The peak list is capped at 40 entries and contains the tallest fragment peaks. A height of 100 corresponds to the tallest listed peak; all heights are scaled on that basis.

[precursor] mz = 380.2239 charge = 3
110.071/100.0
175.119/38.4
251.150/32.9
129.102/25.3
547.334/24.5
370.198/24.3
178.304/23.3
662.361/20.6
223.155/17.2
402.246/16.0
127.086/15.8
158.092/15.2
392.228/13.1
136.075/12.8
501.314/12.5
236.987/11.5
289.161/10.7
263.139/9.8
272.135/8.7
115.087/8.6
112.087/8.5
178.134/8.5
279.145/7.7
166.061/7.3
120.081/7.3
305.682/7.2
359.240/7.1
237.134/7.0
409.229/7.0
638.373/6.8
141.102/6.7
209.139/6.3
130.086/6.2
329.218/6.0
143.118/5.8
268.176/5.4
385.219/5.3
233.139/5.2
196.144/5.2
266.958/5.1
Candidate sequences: {"HLHLHVLGGR": 0.99}
Molecular formula: C51H83N19O11
Intensity explained: 55%
Backbone bonds with an ion: 6 of 9
Species: Scylla paramamosain
Measured neutral mass: 1137.650 Da
Labelled peaks: {"imm. H": 110.071, "imm. R-17": 112.087, "y1-17": 158.092, "y1": 175.119, "HV-28 internal": 209.139, "a2": 223.155, "b2-18": 233.139, "HV internal": 237.134, "b2": 251.150, "y3-17": 272.135, "y3": 289.161, "b3-18": 370.198, "y4-17": 385.219, "y4": 402.246, "y5": 501.314, "y6": 638.373}

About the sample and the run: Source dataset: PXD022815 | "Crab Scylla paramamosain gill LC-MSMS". In terms of species, the sample is from Scylla paramamosain. Peptides were generated by digestion with trypsin. MS instrument: Orbitrap Fusion Lumos | fragmentation: HCD.